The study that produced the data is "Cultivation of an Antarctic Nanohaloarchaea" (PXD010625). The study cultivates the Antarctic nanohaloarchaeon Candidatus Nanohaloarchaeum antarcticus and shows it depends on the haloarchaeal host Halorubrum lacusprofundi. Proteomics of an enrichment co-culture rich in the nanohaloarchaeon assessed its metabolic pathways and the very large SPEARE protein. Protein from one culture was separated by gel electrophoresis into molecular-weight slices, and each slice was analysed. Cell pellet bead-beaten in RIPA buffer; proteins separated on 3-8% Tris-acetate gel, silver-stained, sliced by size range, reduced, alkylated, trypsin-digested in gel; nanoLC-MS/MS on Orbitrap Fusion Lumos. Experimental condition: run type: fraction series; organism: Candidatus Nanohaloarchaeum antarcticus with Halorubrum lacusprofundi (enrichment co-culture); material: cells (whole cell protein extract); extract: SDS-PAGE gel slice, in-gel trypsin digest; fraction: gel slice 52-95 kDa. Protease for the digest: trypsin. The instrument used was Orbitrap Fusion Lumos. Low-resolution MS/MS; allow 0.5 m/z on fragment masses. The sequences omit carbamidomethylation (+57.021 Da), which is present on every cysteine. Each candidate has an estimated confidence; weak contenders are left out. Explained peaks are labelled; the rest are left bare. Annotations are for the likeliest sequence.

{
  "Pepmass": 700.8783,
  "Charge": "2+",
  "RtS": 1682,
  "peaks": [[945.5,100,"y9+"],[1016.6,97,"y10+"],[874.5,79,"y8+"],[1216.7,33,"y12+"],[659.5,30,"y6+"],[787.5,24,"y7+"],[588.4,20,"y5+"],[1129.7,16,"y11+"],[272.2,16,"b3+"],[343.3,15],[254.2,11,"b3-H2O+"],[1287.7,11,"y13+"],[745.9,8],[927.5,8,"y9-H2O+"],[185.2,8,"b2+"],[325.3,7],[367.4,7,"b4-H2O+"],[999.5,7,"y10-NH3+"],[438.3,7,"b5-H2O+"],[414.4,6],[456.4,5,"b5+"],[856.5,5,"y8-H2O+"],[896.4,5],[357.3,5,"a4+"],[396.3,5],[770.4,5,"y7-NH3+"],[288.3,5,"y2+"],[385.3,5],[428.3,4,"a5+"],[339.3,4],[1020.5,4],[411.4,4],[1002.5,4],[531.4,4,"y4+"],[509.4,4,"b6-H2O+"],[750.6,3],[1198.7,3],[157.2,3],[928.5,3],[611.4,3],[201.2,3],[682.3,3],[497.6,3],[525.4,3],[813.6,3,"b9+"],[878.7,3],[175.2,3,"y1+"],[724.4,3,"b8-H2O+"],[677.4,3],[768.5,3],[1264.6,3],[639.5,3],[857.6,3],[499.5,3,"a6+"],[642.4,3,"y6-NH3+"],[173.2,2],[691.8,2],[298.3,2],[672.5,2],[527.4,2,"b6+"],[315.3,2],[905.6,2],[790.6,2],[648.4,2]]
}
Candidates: {"IASLAASQAGNELR": 0.99}
PTMs: none
Molecular formula: C58H101N19O21
Explained intensity: 80%
Bond coverage: 12 of 13
Order not fixed by the main ion series: N11-E12